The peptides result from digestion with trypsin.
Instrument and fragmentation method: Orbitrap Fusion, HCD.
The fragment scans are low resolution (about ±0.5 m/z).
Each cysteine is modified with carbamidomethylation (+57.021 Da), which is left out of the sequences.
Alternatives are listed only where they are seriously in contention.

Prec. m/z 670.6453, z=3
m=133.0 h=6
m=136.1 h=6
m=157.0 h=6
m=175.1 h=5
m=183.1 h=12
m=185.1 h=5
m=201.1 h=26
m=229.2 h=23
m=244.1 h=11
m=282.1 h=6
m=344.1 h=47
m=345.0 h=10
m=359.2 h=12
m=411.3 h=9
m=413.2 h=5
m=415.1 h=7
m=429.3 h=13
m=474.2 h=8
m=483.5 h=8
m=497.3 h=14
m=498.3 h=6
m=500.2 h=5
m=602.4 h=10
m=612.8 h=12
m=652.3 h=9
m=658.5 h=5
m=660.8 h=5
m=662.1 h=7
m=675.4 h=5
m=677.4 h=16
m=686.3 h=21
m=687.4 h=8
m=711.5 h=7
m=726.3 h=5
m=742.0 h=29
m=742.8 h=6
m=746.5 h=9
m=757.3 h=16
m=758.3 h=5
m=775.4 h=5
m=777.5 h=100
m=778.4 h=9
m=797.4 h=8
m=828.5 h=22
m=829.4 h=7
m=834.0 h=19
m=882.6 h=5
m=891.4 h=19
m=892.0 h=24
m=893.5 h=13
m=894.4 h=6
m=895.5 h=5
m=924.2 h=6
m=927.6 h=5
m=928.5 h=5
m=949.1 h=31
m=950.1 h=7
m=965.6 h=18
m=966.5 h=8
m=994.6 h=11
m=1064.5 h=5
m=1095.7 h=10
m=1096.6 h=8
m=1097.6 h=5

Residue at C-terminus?
R = arginine.

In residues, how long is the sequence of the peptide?
18 amino acid residues.

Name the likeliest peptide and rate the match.
LDDIAEECVHAAPDDLAR - almost certain

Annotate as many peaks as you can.
175.1 [y1], 201.1 [a2], 229.2 [b2 or y2-17], 344.1 [b3], 359.2 [y3], 429.3 [a4], 483.5 [y9^2], 612.8 [y11^2], 677.4 [y12^2], 686.3 [y6], 687.4 [y6 13C], 711.5 [b13^2], 742.0 [y13^2], 757.3 [y7], 777.5 [y14^2], 828.5 [y8], 829.4 [y8 13C], 834.0 [y15^2], 891.4 [y16^2], 949.1 [y17^2], 965.6 [y9], 966.5 [y9 13C], 1064.5 [y10]

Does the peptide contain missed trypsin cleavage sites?
Missed cleavages: none.

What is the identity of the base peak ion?
The identity of the m/z 777.5 peak is y14^2: the last 14 residues (AEECVHAAPDDLAR), charge 2+.

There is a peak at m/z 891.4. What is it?
m/z 891.4 is labelled y16^2, which refers to the last 16 residues (DIAEECVHAAPDDLAR), charge 2+.